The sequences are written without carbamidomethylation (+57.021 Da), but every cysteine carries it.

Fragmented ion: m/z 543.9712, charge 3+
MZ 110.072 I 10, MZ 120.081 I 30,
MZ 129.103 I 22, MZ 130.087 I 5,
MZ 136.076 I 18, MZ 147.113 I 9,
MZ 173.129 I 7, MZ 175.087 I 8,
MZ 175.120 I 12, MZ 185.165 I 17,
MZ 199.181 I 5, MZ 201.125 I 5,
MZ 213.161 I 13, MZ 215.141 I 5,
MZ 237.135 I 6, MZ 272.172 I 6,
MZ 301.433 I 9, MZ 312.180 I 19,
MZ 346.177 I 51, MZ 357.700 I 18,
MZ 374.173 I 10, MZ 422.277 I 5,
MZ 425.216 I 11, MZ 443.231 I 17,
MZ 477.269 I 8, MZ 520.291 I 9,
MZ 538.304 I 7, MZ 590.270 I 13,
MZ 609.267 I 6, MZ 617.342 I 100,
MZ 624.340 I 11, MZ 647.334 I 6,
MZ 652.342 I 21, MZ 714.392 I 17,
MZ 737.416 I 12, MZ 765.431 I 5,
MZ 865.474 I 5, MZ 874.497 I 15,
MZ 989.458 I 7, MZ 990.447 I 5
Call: HVSTLNIQLSDFKK - confident
Molecular formula: C73H120N20O22; Theoretical neutral mass: 1628.8886 Da; Mass error: +1.9 ppm; Backbone bonds with an ion: 9 of 13; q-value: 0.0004; From protein: Myosin-11a isoform X1 (myh11a, A0A8M9QFE6); Location: 1372-1385; Species: Danio rerio; Residues the ladder does not order: H1-V2, S3-T4, S10-D11, F12-K13
Peak assignments: 110.072 immonium H, 120.081 immonium F, 129.103 y1-H2O, 130.087 y1-NH3, 147.113 y1, 237.135 b2, 422.277 y3, 425.216 b4, 520.291 b5-H2O, 538.304 b5, 624.340 y5, 652.342 b6, 737.416 y6, 765.431 b7, 865.474 y7

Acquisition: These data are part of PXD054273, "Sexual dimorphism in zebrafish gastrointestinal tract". Taxonomy: Danio rerio. Sample details: material: gastrointestinal tract. Digestion: trypsin. Fragmentation by HCD; spectra measured on Q Exactive HF.